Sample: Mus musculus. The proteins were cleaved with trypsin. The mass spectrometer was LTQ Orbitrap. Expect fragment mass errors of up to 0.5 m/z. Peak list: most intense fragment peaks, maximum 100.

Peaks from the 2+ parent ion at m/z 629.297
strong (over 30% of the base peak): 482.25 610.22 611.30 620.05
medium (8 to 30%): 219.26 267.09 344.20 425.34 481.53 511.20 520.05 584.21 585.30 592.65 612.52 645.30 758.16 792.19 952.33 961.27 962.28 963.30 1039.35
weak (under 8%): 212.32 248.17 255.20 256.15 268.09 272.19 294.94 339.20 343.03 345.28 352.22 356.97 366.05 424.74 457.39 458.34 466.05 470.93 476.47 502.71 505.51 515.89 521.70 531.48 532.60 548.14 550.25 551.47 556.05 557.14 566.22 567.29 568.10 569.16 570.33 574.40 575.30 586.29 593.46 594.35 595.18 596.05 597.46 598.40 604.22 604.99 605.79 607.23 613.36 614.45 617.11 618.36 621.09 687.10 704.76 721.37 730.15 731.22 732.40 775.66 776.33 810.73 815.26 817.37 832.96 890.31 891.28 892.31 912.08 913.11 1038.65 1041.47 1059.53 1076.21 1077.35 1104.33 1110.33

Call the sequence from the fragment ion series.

Precursor m/z 629.297 at 2+ works out to 1256.579 Da neutral mass.

y series, C-terminal end first, starting from the mass of water plus a proton (19.018):
y(n) 425.34: +406.32 = a gap, left open
y(n) 482.25: +56.91 = G
y(n) 645.30: +163.05 = Y
y(n) 792.19: +146.89 = F
y(n) 952.33: +160.14 = C(+57.02)
y(n) 1039.35: +87.02 = S
The gap from the last y ion to the whole peptide (MH+) is 218.24, which corresponds to possibly A + F, or A + M(+15.99), or M + S

b-ion series, N-terminus onward, starting at 1.007 (a proton):
b2 219.26: +218.25 = possibly A + F, or A + M(+15.99), or M + S
b4 466.05: +246.79 = possibly C(+57.02) + S
b6 776.33: +310.28 = possibly F + Y, or M(+15.99) + Y
b(n) 1077.35: +301.02 = possibly D + W
From the final b ion to the whole peptide (MH+ minus water): 162.23 = a gap, left open

The complement of y 425.34 lies 244.10 from b 1077.35: possibly D + E, or F + P, or L/I + M, or M(+15.99) + P

From these steps alone: (218.25 Da)SC[Carbamidomethyl]FYG(244.10 Da)(162.23 Da).

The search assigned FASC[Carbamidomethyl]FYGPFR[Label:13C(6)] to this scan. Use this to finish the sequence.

218.25 = FA (calculated 218.106)
244.10 = PF (calculated 244.121)
162.23 = R[Label:13C(6)] (calculated 162.121)
The whole peptide comes to 1256.574 Da, against 1256.579 measured.

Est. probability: 0.99
Peak annotations: 219.26 [b2]; 425.34 [y3]; 466.05 [b4]; 482.25 [y4]; 511.20 [y8-18^2+]; 595.18 [b5-18]; 620.05 [precursor-18^2+]; 645.30 [y5]; 758.16 [b6-18]; 776.33 [b6]; 792.19 [y6]; 815.26 [b7-18]; 952.33 [y7]; 1039.35 [y8]; 1077.35 [b9]